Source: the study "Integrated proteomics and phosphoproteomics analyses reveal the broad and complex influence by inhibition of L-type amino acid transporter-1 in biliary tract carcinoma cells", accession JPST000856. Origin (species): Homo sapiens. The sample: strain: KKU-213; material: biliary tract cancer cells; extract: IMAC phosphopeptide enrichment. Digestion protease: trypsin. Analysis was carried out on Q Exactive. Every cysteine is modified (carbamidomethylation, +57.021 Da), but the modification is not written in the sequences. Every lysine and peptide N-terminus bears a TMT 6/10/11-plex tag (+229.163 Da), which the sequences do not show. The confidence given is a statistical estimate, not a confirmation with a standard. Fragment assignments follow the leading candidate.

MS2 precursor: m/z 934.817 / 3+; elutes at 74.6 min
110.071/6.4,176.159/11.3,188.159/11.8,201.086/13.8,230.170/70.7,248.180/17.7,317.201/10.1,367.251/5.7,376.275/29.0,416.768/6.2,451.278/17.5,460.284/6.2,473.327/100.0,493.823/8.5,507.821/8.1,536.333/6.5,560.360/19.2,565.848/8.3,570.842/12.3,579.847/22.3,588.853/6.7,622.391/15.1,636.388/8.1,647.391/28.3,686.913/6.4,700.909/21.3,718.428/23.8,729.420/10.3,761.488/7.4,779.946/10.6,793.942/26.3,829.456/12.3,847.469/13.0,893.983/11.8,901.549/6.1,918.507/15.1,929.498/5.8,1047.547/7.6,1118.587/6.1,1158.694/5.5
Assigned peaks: 473.327 -> y2, 230.170 -> intact tag, 376.275 -> y1, 647.391 -> y4, 793.942 -> b12-H3PO4^2, 718.428 -> y5, 579.847 -> b8-H3PO4^2, 700.909 -> b10-H3PO4^2, 560.360 -> y3, 451.278 -> b5-H3PO4^2, 918.507 -> y7, 201.086 -> EA internal, 847.469 -> y6, 829.456 -> y6-H2O, 893.983 -> b14-H3PO4^2, 729.420 -> b11-H3PO4^2, 317.201 -> b1, 507.821 -> b6-H3PO4^2, 636.388 -> b9-H3PO4^2, 1047.547 -> y8, 761.488 -> b3, 536.333 -> b7-H3PO4^2, 416.768 -> b4^2, 1118.587 -> y9, 901.549 -> b5-H3PO4, 929.498 -> b15-H3PO4^2, 1158.694 -> b8-H3PO4
Best hit: SSKAS[Phospho]LGSLEGEAEAEASSPK
Probability correct: 98%
Modified residues: phosphorylation on S5
Chemical formula: C107[13C]12H200N26[15N]3O45P
Intensity explained: 80%
Cleavages seen: 12 of 20
Species: Homo sapiens
Neutral mass: 2801.429 Da